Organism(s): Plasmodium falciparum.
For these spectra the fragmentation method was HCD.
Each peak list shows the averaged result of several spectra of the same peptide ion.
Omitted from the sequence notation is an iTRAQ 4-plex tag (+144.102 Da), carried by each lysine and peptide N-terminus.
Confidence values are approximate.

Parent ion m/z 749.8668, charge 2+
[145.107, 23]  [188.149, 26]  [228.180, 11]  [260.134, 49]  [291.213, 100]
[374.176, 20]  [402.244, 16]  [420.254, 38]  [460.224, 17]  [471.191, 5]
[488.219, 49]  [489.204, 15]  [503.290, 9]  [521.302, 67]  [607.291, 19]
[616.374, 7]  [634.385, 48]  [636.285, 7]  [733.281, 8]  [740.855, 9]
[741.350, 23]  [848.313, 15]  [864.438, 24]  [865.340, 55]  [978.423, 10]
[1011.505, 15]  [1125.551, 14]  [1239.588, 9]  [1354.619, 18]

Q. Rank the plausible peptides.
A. DNNFDDITEK, 99%

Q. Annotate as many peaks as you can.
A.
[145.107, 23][tag ion]  [188.149, 26][unknown]  [228.180, 11][unknown]  [260.134, 49][b1]  [291.213, 100][y1]
[374.176, 20][b2]  [402.244, 16][y2-H2O]  [420.254, 38][y2]  [460.224, 17][a3]  [471.191, 5][b3-NH3]
[488.219, 49][b3]  [489.204, 15][unknown]  [503.290, 9][y3-H2O]  [521.302, 67][y3]  [607.291, 19][unknown]
[616.374, 7][y4-H2O]  [634.385, 48][y4]  [636.285, 7][unknown]  [733.281, 8][b5-NH3]  [740.855, 9][prec-H2O^2+]
[741.350, 23][prec-NH3^2+]  [848.313, 15][b6-NH3]  [864.438, 24][y6]  [865.340, 55][b6]  [978.423, 10][b7]
[1011.505, 15][y7]  [1125.551, 14][y8]  [1239.588, 9][y9]  [1354.619, 18][unknown]